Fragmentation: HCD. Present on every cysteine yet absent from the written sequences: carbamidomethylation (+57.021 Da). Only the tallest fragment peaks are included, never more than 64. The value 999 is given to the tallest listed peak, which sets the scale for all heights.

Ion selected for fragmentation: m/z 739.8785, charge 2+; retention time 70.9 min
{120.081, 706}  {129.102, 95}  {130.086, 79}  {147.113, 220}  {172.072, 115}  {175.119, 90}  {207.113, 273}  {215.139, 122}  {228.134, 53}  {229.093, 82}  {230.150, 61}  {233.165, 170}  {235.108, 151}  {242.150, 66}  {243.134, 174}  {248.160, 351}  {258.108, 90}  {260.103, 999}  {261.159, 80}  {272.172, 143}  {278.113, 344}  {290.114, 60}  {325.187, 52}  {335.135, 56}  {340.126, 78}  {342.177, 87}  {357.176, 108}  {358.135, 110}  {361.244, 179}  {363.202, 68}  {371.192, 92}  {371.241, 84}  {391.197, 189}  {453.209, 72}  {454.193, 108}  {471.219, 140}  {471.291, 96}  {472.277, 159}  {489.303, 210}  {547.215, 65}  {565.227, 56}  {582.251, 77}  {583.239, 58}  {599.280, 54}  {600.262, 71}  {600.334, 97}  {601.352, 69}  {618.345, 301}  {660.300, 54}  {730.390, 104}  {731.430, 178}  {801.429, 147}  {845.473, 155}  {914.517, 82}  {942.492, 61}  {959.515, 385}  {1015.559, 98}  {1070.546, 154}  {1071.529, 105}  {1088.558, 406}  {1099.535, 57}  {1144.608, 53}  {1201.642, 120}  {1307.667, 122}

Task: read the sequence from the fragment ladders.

Precursor (2+) at m/z 739.8785: neutral mass 1477.742 Da.

y series, reading in from the C-terminus, initial value water plus a proton (19.018):
y1 147.113: +128.095 = K
y2 248.160: +101.047 = T
y3 361.244: +113.084 = L/I
y4 489.303: +128.059 = Q
y5 618.345: +129.042 = E
y6 731.430: +113.085 = L/I
y7 845.473: +114.043 = N
y8 959.515: +114.042 = N
y9 1088.558: +129.043 = E
y10 1201.642: +113.084 = L/I
Last y ion to MH+: 277.11 = a gap, perhaps N + Y

b series, read from the N-terminus, beginning at a proton (1.007):
b2 278.113: +277.106 = a gap, perhaps N + Y
b3 391.197: +113.084 = L/I

Result: [277.106]LENNLEQLTK, incomplete where a mass is shown. Each L may be isoleucine.

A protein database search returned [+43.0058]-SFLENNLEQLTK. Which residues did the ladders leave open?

Gap 277.106 -> [+43.0058]-SF (277.106)
Its calculated mass is 1477.741 Da, and the precursor gives 1477.742.

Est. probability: 99%
Marked peaks:
120.081 immonium F
129.102 y1-H2O
130.086 y1-NH3
147.113 y1
215.139 internal-LT
228.134 internal-NL
229.093 internal-NN
230.150 y2-H2O
233.165 internal-FL-CO
242.150 internal-QL
243.134 internal-LE
248.160 y2
258.108 internal-EQ
260.103 b2-H2O
261.159 internal-FL
278.113 b2
340.126 internal-ENN-H2O
342.177 internal-NNL
357.176 internal-LEN
358.135 internal-ENN
361.244 y3
363.202 a3
371.192 internal-LEQ
391.197 b3
471.219 internal-LENN
471.291 y4-H2O
472.277 y4-NH3
489.303 y4
600.334 y5-H2O
618.345 y5
731.430 y6
845.473 y7
942.492 y8-NH3
959.515 y8
1070.546 y9-H2O
1071.529 y9-NH3
1088.558 y9
1201.642 y10